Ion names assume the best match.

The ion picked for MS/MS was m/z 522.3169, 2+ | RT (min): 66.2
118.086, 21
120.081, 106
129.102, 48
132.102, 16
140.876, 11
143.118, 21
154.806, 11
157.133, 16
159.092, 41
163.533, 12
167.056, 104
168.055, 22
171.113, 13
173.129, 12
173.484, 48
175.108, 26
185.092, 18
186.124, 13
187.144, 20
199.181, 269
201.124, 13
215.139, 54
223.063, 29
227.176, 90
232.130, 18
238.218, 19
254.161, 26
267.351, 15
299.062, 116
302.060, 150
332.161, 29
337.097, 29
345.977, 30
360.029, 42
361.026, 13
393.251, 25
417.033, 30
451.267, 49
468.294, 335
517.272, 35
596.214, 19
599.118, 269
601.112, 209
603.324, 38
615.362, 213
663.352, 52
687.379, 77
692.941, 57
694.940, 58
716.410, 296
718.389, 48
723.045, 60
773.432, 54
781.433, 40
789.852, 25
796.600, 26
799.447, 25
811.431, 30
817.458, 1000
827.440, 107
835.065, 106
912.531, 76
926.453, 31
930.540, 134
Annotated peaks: y1 +V = 118.086, y2 +P = 215.139, y4 +PR = 468.294, y5 +F = 615.362, y6 +T = 716.410, y7 +T = 817.458, y8 +L = 930.540, b2 +LL = 227.176, y4-NH3 = 451.267, y7-H2O = 799.447, y8-H2O = 912.531, a2 = 199.181, int(PR) = 254.161, immonium F = 120.081
Proposed sequence: LLTTFPRPV [confident, 99%]
Monoisotopic mass: 1042.6175 Da
Explained intensity: 53%
Cleavages seen: 7 of 8
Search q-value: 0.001
From protein: Non-POU domain-containing octamer-binding protein (NONO, Q15233)
Precursor neutral mass: 1042.619 Da
Order taken from the database: P6-R7

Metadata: Organism of origin: Homo sapiens. Measurement was carried out with no protease digestion. Instrument for these spectra: Orbitrap Fusion.